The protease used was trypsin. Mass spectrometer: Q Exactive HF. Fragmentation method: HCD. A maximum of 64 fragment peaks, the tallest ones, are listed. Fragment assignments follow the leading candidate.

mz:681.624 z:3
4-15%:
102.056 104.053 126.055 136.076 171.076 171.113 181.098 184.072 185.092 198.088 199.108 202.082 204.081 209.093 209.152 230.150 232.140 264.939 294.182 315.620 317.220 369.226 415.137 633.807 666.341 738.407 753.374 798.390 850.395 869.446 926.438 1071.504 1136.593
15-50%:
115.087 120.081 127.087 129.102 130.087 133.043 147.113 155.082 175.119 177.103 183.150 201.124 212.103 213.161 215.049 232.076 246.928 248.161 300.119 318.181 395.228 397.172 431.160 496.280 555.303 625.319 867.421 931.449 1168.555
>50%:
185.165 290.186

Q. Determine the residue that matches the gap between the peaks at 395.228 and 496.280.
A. They sit 101.052 apart, and that matches threonine (T) (residue mass 101.048).

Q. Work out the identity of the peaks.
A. {"120.08": "immonium F", "232.08": "b2", "147.11": "y1", "129.10": "y1-H2O", "248.16": "y2", "496.28": "y4", "133.04": "immonium C(cam)", "1168.56": "y10", "625.32": "y5", "130.09": "y1-NH3", "300.12": "PSD internal", "397.17": "PPSD internal", "431.16": "PSDM internal", "395.23": "y3", "104.05": "immonium M", "415.14": "b4-H2O", "204.08": "a2", "869.45": "y7", "1071.50": "y9", "738.41": "y6", "230.15": "y2-H2O", "102.06": "immonium E"}

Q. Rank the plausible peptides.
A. AC[Carbamidomethyl]NSAGC[Carbamidomethyl]GPPSDMIETFTK
Chance of being right: 99%

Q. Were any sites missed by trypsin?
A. Count: 0.

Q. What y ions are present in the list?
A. y1, y2, y3, y4, y5, y6, y7, y9 and y10.

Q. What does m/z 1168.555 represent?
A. Peak m/z 1168.555 -> y10: the last 10 residues (PSDMIETFTK), charge 1+.

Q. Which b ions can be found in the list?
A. b2.